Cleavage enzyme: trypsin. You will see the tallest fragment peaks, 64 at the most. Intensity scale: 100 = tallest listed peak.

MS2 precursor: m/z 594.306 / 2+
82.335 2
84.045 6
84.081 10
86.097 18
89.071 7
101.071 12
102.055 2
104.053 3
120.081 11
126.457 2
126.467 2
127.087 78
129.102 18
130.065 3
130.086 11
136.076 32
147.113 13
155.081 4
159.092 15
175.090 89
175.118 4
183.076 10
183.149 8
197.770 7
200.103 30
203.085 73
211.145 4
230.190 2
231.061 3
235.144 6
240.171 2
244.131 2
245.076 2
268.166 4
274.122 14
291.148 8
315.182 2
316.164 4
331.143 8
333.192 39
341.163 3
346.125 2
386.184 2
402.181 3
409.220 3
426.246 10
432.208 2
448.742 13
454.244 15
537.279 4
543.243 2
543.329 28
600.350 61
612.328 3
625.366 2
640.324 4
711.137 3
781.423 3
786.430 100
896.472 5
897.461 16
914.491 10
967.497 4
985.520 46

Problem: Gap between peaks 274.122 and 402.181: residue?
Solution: The peaks are 128.059 apart, matching glutamine (Q) with residue mass 128.059.

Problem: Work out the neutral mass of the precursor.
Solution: Neutral mass = 2 × (m/z − 1.00728) = 1186.597 Da.

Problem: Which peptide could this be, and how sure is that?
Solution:
  AMAQWGPIWK (prob. 99%)

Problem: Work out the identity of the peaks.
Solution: 786.430 y6 | 175.090 a2 | 127.087 int(GP-28) | 203.085 b2 | 600.350 y5 | 985.520 y8 | 333.192 y2 | 200.103 int(AQ) | 543.329 y4 | 86.097 immonium L/I | 129.102 y1-18 | 897.461 y7-17 | 454.244 int(WGPI) | 159.092 immonium W | 274.122 b3 | 147.113 y1 | 101.071 immonium Q | 130.086 y1-17 | 84.081 immonium K-17 | 914.491 y7 | 183.149 int(PI-28) | 331.143 int(MAQ) | 84.045 immonium Q-17 | 211.145 int(PI) | 155.081 int(GP) | 268.166 int(GPI) | 316.164 y2-17 | 402.181 b4 | 104.053 immonium M | 341.163 int(WGP) | 315.182 y2-18 | 386.184 int(AQW)

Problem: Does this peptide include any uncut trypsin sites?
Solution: There are none.

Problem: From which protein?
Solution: S-adenosyl-L-methionine-dependent methyltransferase (SMACR_09155, A0A8S8ZG61), residues 249 to 258; number of other genes with the same peptide: 1.